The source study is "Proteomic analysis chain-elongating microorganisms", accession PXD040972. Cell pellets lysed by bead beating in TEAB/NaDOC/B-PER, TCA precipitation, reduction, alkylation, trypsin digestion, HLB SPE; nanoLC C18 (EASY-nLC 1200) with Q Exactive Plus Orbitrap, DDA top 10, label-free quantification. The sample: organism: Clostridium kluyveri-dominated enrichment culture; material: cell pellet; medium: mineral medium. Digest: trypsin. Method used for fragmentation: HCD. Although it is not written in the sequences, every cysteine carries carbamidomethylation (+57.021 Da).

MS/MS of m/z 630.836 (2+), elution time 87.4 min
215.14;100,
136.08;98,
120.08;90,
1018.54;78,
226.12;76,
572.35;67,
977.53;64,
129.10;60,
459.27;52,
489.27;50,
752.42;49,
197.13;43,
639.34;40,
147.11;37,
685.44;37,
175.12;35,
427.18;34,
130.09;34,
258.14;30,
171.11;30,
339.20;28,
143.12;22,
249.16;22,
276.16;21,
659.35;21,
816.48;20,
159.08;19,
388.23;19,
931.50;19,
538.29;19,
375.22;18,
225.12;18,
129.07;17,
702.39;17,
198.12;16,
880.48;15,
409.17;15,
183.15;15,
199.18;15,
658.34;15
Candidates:
  EISDMLLAVNR: 0.99
Formula: C53H93N15O18S; Theoretical neutral mass: 1259.6544 Da; Explained intensity: 32%; Measured neutral mass: 1259.657 Da; Residues whose order the peaks leave open: E1-I2, V9-N10
Annotation:
215.14;100 [a2],
136.08;98 [?],
120.08;90 [?],
1018.54;78 [y9],
226.12;76 [?],
572.35;67 [y5],
977.53;64 [?],
129.10;60 [?],
459.27;52 [y4],
489.27;50 [?],
752.42;49 [?],
197.13;43 [?],
639.34;40 [?],
147.11;37 [?],
685.44;37 [y6],
175.12;35 [y1],
427.18;34 [b4-H2O],
130.09;34 [?],
258.14;30 [?],
171.11;30 [?],
339.20;28 [?],
143.12;22 [?],
249.16;22 [?],
276.16;21 [?],
659.35;21 [?],
816.48;20 [y7],
159.08;19 [?],
388.23;19 [y3],
931.50;19 [y8],
538.29;19 [?],
375.22;18 [?],
225.12;18 [b2-H2O],
129.07;17 [?],
702.39;17 [?],
198.12;16 [?],
880.48;15 [?],
409.17;15 [?],
183.15;15 [?],
199.18;15 [?],
658.34;15 [?]
Further peaks fit a co-eluting peptide: LGIPQITYVEK [z=2] - 147.11: y1 | 171.11: b2 | 276.16: y2 | 375.22: y3 | 538.29: y4 | 639.34: y5 | 752.42: y6 | 880.48: y7 | 977.53: y8